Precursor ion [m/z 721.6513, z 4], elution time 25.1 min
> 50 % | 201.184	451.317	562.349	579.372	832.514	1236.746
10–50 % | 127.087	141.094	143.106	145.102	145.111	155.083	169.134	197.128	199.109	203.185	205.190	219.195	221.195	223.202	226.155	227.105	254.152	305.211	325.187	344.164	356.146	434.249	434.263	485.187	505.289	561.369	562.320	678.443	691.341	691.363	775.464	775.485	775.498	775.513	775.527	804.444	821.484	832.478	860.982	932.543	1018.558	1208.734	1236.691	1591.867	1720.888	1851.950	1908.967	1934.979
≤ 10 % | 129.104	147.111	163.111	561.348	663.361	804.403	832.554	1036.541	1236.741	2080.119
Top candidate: (+304.21)-EAGELK(+304.21)PEEEMTVGPVQK(+304.21) 99%
Theoretical neutral mass: 2882.5827 Da | Error: -2.3 ppm | Share of listed intensity explained: 43% | From protein: Coatomer subunit beta (COPB1, A0ABI7YNT6) | Protein positions: 496-513 | Protein's organism: Felis catus | Precursor neutral mass: 2882.576 Da | Residues whose order the peaks leave open: P7-E9, T12-V13
Fragment ions: 451.317 y1, 579.372 y2, 832.514 y5, 562.349 y2-NH3, 434.249 b1, 562.320 b3, 1934.979 b12-H2O, 691.363 b4, 485.187 PEEE internal, 1720.888 b10, 305.211 whole tag, 804.444 b5, 678.443 y3, 505.289 b2, 775.498 y4, 1591.867 b9, 1851.950 b11, 325.187 PVQ internal, 1208.734 a6, 1236.741 b6, 663.361 a4, 2080.119 y13

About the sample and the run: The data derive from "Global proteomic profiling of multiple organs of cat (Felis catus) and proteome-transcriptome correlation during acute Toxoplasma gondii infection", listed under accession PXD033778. The sample under study is from Felis catus. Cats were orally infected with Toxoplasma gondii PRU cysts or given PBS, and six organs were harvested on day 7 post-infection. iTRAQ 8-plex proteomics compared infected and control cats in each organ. Conditions of this sample: time: 7 days post-infection. Enzyme: trypsin. The mass spectrometer used for acquisition was TripleTOF 5600.